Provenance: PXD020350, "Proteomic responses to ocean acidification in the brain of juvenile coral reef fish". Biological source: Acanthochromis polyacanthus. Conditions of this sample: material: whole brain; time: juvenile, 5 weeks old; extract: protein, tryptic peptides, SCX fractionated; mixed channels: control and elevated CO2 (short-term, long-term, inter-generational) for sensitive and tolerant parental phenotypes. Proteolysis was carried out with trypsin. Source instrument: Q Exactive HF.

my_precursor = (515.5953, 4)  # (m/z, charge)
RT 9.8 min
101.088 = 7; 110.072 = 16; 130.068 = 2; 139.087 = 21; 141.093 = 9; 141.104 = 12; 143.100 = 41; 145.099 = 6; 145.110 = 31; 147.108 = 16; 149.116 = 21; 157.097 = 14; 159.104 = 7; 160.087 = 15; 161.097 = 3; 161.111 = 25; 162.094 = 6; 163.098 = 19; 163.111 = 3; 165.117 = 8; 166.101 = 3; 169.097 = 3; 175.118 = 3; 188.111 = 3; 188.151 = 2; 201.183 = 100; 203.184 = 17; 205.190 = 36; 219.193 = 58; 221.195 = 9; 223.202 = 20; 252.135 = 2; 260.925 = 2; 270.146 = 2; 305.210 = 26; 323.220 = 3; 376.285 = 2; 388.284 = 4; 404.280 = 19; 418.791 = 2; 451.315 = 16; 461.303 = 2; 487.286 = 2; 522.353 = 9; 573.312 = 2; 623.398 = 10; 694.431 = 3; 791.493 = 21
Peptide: [iTRAQ8plex]-VK[iTRAQ8plex]K[iTRAQ8plex]PATAK[iTRAQ8plex] (strong)
Share of listed intensity explained: 16%
Protein match: H15 domain-containing protein (A0A3Q1EXB5)
Residues: 101-108
Organism: Acanthochromis polyacanthus
Neutral mass: 2058.352 Da
Stretches of unproven order: none
Assignments:
451.32  y1
522.35  y2
623.40  y3
694.43  y4
791.49  y5
404.28  b1
418.79  b2++
376.29  a1
305.21  tag ion